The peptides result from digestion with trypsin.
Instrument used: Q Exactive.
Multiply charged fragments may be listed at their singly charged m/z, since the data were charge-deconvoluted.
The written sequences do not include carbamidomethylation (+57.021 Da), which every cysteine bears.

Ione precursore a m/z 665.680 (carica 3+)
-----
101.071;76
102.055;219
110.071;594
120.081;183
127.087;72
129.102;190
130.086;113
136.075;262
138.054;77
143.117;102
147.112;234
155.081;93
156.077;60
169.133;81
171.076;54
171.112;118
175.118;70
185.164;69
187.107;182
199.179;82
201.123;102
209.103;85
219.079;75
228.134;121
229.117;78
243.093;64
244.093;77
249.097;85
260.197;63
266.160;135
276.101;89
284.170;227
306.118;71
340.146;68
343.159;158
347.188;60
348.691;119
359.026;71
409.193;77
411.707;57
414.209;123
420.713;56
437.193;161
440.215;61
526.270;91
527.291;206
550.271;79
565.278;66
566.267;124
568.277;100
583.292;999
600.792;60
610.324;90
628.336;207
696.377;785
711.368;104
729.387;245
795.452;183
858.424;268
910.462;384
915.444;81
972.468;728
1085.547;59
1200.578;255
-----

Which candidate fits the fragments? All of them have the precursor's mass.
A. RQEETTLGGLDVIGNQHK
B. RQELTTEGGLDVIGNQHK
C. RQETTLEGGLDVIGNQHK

Final answer: B, RQELTTEGGLDVIGNQHK.

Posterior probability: 99%
Marked peaks:
ion	m/z
y5	583.292
y6	696.377
b9	972.468
imm(H)	110.071
y8	910.462
b7	858.424
b11	1200.578
b6	729.387
y1	147.112
y2	284.170
imm(E)	102.055
b5	628.336
b4	527.291
y1-H2O	129.102
y7	795.452
internal GGLD	343.159
y2-H2O	266.160
y5-NH3	566.267
b3	414.209
internal GGL	228.134
y6(2+)	348.691
internal GL	171.112
y1-NH3	130.086
b6-H2O	711.368
internal LD-CO	201.123
internal GL-CO	143.117
y4	526.270
b5-H2O	610.324
b8	915.444
internal LD	229.117
internal EGG	244.093
imm(Q)	101.071
b11(2+)	600.792
b10	1085.547
b7-H2O(2+)	420.713